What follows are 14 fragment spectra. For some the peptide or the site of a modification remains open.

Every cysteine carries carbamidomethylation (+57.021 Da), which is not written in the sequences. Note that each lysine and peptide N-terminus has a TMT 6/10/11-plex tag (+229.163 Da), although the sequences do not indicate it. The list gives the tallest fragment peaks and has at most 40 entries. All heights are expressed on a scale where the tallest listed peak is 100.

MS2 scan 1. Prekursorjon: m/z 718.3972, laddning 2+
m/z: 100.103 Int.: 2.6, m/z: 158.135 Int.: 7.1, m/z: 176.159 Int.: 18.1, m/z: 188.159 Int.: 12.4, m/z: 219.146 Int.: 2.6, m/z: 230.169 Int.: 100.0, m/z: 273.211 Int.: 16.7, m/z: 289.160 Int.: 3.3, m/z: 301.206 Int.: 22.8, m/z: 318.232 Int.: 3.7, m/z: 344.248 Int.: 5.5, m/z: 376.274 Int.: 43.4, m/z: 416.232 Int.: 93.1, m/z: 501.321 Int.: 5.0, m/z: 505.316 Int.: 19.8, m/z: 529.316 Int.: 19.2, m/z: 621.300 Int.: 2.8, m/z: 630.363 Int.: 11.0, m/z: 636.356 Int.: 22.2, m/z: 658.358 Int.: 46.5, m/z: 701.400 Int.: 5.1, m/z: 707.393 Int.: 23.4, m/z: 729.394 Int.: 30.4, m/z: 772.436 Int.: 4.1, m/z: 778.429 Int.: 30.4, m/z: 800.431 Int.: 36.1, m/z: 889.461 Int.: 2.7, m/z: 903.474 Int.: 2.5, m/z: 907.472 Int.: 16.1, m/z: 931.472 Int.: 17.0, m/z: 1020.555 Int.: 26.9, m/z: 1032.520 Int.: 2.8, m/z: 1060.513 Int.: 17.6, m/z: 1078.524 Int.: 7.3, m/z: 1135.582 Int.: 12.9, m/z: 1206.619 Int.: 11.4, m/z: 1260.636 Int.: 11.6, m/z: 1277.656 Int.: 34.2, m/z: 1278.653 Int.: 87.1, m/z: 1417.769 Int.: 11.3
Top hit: EGIECLEK
How sure: moderate, 75%
Not ruled out: n/a
Ion assignments:
376.274: y1 +K
505.316: y2 +E
778.429: y4 +CL
907.472: y5 +E
1020.555: y6 +I
416.232: b2 +EG
529.316: b3 +I
658.358: b4 +E
931.472: b6 +CL
1060.513: b7 +E
889.461: y5-H2O
501.321: a3
630.363: a4
903.474: a6
1032.520: a7
230.169: whole tag

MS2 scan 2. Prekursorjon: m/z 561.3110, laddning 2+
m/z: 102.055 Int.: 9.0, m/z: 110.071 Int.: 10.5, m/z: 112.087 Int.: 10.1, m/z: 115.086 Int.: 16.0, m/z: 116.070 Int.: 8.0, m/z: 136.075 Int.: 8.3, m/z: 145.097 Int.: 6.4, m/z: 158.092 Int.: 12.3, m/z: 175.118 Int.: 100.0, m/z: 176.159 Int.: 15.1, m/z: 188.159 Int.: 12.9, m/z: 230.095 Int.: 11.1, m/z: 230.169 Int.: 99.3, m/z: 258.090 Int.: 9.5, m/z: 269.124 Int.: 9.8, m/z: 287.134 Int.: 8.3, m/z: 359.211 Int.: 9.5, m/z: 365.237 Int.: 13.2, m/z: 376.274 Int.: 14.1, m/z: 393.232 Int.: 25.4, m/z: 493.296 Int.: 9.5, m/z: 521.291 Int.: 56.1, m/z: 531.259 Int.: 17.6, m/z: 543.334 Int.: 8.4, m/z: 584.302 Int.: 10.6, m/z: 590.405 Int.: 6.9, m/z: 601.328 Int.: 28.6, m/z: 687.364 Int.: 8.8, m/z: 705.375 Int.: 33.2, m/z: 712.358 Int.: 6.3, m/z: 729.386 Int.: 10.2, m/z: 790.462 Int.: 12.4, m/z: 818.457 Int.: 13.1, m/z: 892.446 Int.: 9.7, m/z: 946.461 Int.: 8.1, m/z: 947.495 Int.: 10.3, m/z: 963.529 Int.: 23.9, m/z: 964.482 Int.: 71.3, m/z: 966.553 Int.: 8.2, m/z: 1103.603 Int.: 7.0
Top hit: YQPSIER
How sure: strong, 85%
Not ruled out: n/a
Mods: only the fixed ones; Precursor error: -0.5 ppm; Intensity explained: 63%; Taxon: Nematostella vectensis; Order not fixed by the main ion series: P3-S4
Ion assignments:
175.118: y1 +R
601.328: y5
729.386: y6 +Q
393.232: b1 +Y
521.291: b2 +Q
705.375: b4 +PS
818.457: b5 +I
947.495: b6 +E
158.092: y1-NH3
287.134: y2-NH3
584.302: y5-NH3
712.358: y6-NH3
687.364: b4-H2O
365.237: a1
493.296: a2
790.462: a5
102.055: immonium E
112.087: immonium R-NH3
136.075: immonium Y
230.169: whole tag

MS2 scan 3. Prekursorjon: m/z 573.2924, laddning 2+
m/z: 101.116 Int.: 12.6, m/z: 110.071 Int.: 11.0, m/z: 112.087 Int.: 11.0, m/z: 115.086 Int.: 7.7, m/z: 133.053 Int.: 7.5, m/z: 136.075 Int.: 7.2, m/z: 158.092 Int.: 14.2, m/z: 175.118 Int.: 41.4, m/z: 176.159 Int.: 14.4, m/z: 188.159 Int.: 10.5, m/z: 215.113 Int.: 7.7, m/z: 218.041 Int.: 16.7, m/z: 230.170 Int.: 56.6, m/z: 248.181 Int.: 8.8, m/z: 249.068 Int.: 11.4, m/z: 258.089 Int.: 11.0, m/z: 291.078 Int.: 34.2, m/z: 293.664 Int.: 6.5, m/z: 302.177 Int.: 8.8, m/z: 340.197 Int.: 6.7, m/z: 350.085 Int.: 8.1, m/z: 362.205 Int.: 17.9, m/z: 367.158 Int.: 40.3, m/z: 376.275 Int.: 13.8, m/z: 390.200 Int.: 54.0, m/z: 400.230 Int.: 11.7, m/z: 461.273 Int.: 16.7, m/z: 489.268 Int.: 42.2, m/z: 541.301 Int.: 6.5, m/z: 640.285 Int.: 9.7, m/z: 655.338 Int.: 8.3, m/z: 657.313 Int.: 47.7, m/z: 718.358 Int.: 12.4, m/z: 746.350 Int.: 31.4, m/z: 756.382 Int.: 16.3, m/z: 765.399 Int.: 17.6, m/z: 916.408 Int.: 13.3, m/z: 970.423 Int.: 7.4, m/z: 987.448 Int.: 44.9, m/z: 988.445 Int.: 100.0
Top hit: CVPCPAGR
How sure: moderate, 65%
Not ruled out: n/a
Ion assignments:
175.118: y1 +R
400.230: y4 +PAG
657.313: y6 +PC
756.382: y7 +V
390.200: b1 +C
489.268: b2 +V
746.350: b4 +PC
158.092: y1-NH3
215.113: y2-NH3
640.285: y6-NH3
362.205: a1
461.273: a2
718.358: a4
112.087: immonium R-NH3
230.170: whole tag

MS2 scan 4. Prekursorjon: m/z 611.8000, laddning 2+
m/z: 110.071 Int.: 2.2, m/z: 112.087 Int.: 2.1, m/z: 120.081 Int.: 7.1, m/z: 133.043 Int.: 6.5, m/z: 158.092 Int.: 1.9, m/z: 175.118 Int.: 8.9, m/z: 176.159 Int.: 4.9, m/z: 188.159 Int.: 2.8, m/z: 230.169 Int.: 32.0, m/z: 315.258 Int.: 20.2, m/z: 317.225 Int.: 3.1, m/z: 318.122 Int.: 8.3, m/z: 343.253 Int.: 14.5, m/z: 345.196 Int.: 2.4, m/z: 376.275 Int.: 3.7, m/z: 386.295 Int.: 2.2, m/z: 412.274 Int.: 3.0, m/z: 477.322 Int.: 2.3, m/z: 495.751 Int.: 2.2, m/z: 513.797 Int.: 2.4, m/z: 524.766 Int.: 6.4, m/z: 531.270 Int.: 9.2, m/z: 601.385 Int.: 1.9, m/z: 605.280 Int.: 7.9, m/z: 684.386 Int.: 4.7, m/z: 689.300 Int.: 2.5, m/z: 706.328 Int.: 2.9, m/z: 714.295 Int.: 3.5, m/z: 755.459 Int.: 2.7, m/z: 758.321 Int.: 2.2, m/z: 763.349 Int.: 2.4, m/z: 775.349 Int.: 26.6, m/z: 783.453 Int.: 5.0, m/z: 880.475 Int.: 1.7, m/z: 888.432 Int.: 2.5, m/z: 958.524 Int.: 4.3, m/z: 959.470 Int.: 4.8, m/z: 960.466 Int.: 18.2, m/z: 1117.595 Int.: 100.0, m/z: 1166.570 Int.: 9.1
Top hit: unassigned

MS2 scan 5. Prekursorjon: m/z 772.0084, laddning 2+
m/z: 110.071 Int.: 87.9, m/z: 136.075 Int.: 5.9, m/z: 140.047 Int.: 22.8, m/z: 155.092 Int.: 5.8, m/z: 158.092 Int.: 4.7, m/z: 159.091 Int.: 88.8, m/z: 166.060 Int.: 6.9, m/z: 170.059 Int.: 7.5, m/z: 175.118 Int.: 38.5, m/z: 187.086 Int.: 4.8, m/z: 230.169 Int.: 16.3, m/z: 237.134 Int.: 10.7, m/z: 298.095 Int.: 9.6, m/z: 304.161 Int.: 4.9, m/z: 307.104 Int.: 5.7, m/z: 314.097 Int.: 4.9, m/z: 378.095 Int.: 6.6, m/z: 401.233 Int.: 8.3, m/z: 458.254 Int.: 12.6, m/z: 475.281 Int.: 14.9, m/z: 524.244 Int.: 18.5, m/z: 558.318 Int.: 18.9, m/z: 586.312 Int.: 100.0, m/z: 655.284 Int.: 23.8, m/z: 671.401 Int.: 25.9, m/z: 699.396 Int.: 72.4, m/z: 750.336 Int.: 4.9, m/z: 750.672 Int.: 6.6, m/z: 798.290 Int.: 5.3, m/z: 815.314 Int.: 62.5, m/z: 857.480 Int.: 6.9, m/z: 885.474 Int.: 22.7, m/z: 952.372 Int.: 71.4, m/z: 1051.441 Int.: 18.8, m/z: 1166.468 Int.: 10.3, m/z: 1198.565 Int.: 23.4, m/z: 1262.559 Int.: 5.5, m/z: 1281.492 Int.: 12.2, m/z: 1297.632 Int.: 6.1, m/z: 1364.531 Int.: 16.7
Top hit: no reliable match

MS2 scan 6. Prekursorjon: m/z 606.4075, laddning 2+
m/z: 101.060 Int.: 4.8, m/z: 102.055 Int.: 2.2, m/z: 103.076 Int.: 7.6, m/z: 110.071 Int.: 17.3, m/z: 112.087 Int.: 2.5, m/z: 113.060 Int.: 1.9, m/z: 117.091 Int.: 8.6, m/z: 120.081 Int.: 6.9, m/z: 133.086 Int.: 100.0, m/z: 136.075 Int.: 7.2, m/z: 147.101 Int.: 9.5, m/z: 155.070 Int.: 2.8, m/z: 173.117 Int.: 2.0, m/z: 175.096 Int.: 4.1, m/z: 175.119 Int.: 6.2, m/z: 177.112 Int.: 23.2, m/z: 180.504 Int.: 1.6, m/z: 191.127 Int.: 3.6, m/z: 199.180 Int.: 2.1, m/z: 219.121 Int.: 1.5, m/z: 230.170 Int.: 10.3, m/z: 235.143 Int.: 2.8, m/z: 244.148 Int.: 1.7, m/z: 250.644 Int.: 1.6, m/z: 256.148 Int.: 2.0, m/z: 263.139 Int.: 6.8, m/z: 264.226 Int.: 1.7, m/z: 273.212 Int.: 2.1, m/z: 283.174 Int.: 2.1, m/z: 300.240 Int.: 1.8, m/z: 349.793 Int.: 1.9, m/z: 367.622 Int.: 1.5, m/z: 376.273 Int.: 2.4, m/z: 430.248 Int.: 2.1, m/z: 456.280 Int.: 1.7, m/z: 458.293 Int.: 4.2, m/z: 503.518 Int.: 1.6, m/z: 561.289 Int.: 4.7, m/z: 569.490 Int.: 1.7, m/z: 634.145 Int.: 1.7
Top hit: no peptide assigned

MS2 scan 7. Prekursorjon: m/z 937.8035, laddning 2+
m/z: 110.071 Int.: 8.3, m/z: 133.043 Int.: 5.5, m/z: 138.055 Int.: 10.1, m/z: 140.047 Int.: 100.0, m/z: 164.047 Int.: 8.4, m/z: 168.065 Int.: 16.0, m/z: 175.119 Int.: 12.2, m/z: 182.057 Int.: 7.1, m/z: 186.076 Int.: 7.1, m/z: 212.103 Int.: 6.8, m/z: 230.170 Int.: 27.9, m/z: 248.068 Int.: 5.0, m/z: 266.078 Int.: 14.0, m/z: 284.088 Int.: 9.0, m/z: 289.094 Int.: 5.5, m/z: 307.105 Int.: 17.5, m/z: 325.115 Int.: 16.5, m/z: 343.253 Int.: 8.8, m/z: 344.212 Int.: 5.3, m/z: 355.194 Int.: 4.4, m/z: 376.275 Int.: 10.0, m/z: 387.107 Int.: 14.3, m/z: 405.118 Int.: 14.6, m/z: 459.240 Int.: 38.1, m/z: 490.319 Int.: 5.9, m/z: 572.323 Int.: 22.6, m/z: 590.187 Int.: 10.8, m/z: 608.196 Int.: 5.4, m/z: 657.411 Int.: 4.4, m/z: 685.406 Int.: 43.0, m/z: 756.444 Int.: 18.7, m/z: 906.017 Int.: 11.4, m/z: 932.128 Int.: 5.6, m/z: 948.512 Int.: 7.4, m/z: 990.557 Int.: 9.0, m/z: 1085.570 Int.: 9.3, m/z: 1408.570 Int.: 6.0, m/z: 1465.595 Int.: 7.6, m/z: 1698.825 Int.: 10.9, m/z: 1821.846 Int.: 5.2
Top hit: unassigned

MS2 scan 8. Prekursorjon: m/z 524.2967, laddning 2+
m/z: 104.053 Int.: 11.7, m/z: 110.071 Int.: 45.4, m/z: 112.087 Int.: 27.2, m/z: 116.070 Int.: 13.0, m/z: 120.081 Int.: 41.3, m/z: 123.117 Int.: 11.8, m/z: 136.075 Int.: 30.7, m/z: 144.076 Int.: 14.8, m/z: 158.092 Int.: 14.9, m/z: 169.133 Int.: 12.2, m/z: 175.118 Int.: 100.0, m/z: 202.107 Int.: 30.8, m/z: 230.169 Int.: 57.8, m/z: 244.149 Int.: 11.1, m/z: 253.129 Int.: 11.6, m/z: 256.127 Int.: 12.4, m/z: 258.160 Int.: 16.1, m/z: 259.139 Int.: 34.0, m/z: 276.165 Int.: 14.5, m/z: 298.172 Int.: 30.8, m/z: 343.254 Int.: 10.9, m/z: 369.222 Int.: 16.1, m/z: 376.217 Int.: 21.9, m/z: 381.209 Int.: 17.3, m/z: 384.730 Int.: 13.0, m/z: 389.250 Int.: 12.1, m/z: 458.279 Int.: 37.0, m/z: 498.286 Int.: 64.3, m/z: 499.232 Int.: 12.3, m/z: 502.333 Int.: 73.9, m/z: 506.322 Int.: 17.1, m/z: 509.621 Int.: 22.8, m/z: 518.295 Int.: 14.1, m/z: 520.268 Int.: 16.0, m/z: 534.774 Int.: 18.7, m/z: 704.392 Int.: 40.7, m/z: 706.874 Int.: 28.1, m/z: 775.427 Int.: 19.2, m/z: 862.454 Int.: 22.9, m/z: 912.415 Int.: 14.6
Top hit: no confident match

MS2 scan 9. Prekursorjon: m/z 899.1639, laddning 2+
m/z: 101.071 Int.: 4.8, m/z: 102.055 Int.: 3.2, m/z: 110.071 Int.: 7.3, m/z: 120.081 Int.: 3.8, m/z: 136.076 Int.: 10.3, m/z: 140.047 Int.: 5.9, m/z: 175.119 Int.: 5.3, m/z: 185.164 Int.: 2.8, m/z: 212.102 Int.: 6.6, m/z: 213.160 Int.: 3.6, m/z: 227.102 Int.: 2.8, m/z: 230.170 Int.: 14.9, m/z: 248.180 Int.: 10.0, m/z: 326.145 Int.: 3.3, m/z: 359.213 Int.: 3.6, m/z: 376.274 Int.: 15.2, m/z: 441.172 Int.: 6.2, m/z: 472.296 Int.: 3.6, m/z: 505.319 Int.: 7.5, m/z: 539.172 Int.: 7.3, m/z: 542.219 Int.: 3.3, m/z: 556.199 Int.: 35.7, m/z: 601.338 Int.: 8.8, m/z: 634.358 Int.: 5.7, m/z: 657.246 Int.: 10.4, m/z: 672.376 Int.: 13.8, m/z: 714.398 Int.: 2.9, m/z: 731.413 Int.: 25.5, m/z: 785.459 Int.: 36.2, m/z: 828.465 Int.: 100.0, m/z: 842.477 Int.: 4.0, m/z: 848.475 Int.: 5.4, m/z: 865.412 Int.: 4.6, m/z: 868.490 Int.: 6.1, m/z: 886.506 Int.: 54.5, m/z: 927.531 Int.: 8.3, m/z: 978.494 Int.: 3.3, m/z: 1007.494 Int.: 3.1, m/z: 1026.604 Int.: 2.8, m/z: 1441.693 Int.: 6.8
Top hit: no confident match

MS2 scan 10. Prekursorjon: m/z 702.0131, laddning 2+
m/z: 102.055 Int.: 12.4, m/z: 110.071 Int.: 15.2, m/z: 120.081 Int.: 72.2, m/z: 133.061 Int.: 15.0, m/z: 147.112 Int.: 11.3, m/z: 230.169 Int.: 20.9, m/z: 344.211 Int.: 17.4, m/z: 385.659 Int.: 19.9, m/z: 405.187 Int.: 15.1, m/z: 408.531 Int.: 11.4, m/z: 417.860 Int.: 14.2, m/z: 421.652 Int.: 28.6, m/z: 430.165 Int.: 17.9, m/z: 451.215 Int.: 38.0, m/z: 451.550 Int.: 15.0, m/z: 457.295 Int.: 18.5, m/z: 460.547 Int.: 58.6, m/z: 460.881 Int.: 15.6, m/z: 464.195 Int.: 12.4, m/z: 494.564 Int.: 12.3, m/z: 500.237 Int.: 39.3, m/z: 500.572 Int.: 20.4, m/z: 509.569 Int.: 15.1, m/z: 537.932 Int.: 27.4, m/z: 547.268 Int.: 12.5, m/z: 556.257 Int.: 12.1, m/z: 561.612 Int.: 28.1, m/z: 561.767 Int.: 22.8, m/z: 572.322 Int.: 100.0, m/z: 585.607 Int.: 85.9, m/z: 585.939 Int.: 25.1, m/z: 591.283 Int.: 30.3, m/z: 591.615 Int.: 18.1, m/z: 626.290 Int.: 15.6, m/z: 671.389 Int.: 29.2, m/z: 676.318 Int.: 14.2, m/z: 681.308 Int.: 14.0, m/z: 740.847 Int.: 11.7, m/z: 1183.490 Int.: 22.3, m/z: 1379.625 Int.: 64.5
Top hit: not identified

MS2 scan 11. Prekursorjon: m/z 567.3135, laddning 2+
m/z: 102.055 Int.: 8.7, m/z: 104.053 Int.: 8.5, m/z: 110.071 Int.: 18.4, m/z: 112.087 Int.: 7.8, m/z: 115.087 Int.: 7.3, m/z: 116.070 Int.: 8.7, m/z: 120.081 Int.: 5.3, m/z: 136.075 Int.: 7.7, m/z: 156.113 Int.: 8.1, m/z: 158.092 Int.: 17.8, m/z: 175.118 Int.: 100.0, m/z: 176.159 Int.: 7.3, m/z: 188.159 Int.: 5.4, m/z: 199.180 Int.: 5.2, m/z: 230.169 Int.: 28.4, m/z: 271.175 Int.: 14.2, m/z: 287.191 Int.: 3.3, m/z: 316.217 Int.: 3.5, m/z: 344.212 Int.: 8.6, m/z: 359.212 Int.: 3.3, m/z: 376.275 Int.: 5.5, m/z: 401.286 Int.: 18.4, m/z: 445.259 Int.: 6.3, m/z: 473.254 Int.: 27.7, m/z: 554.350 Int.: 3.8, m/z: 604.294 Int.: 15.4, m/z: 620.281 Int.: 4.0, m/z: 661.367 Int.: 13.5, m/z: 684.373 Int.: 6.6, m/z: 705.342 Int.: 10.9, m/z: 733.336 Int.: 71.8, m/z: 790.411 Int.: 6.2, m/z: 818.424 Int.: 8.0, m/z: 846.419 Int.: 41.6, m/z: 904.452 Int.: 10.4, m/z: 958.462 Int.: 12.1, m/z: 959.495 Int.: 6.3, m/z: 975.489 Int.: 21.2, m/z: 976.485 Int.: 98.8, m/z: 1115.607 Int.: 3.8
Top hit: NEMELLR
How sure: strong, 90%
Not ruled out: n/a
Mods: only the fixed ones; Precursor error: +1.0 ppm; Intensity explained: 63%; Taxon: Nematostella vectensis; Order not fixed by the main ion series: none
Ion assignments:
175.118: y1 +R
401.286: y3 +LL
661.367: y5 +ME
790.411: y6 +E
344.212: b1 +N
473.254: b2 +E
604.294: b3 +M
733.336: b4 +E
846.419: b5 +L
959.495: b6 +L
158.092: y1-NH3
271.175: y2-NH3
316.217: a1
445.259: a2
705.342: a4
818.424: a5
102.055: immonium E
104.053: immonium M
112.087: immonium R-NH3
230.169: whole tag

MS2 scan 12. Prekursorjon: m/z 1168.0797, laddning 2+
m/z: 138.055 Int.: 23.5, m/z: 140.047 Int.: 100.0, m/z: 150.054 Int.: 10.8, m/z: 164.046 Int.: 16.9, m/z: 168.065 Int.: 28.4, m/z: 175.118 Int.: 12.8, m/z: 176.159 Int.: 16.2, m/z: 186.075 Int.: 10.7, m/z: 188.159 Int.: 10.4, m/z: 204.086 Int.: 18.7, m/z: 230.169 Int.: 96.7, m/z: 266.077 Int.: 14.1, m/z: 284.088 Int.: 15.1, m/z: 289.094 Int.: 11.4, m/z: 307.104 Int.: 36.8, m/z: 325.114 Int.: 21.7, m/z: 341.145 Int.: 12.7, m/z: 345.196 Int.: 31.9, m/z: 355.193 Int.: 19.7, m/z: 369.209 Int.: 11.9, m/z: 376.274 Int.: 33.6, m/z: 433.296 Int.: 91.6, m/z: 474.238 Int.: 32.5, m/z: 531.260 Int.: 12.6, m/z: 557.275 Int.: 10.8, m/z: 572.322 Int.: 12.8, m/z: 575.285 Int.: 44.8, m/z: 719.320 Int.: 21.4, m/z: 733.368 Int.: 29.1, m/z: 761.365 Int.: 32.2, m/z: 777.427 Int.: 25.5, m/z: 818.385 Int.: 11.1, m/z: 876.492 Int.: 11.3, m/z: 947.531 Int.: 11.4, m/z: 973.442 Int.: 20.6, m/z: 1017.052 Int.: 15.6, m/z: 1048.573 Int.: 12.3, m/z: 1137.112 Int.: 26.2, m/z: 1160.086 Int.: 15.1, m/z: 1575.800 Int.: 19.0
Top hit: DETWPDQWTAVTQDGK
How sure: very strong, 99%
Not ruled out: n/a
Mods: only the fixed ones; Precursor error: -3.7 ppm; Intensity explained: 49%; Taxon: Nematostella vectensis; Order not fixed by the main ion series: P5-D6, Q7-W8, T12-D14
Ion assignments:
376.274: y1 +K
433.296: y2 +G
777.427: y5 +TQD
876.492: y6 +V
947.531: y7 +A
1048.573: y8 +T
345.196: b1 +D
474.238: b2 +E
575.285: b3 +T
761.365: b4 +W
973.442: b6 +PD
557.275: b3-H2O
733.368: a4
341.145: int PDQ
230.169: whole tag

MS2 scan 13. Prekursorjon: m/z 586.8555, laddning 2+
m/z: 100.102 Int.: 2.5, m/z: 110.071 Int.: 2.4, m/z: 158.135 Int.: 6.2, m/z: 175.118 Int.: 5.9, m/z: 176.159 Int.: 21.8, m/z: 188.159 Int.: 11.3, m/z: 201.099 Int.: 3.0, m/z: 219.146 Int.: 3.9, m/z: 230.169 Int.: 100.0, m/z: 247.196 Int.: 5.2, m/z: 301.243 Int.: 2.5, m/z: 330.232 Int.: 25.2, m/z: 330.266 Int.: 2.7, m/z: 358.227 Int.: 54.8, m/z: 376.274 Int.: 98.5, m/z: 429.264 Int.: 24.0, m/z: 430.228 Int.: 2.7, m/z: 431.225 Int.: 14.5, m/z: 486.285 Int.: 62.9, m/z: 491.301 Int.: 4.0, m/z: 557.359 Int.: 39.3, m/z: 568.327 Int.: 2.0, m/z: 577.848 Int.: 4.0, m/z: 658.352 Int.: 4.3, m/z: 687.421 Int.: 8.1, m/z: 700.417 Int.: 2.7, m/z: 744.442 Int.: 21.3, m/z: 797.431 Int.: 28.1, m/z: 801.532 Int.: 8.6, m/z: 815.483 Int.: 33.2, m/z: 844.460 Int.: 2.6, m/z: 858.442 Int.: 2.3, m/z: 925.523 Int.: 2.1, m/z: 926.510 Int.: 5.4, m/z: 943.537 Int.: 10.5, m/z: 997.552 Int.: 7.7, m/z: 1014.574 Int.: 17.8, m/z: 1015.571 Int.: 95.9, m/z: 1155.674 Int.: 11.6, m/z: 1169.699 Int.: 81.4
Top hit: QAGVPDK
How sure: moderate, 65%
Not ruled out: n/a
Ion assignments:
376.274: y1 +K
491.301: y2 +D
687.421: y4 +VP
744.442: y5 +G
815.483: y6 +A
358.227: b1 +Q
429.264: b2 +A
486.285: b3 +G
797.431: b6 +VPD
568.327: b4-NH3
330.232: a1
577.848: parent-H2O^2
230.169: whole tag

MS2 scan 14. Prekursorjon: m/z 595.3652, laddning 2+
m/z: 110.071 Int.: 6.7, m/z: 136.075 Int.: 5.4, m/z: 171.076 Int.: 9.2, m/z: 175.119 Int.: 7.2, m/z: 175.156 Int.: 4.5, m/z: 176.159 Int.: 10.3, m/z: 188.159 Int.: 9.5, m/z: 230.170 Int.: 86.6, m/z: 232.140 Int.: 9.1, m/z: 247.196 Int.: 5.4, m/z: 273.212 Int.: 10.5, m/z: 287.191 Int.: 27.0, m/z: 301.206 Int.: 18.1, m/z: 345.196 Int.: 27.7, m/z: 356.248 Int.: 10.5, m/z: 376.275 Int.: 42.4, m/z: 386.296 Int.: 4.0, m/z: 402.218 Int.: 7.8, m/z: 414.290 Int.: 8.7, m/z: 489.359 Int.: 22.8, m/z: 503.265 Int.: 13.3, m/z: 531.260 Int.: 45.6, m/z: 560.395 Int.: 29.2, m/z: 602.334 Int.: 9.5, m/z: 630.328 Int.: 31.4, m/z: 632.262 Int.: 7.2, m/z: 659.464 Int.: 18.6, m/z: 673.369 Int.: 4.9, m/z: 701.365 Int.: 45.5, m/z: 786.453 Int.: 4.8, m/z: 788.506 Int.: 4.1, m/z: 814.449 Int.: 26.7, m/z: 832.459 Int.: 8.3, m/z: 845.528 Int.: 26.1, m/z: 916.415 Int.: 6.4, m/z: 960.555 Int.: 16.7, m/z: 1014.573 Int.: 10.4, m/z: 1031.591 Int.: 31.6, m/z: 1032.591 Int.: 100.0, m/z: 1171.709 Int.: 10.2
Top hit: DGEGLLK
How sure: moderate, 75%
Not ruled out: n/a
Ion assignments:
376.275: y1 +K
489.359: y2 +L
659.464: y4 +GL
788.506: y5 +E
845.528: y6 +G
345.196: b1 +D
402.218: b2 +G
531.260: b3 +E
701.365: b5 +GL
814.449: b6 +L
503.265: a3
673.369: a5
786.453: a6
230.170: whole tag

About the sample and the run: organism=Nematostella vectensis. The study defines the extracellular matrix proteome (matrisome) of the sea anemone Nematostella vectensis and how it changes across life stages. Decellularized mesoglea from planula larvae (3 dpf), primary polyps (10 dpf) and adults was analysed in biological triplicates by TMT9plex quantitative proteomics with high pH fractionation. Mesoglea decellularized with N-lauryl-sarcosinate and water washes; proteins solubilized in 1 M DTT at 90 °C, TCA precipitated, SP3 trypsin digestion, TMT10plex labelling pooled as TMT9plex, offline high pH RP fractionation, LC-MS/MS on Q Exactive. Proteolytic enzyme: trypsin. The instrument in this experiment was Q Exactive.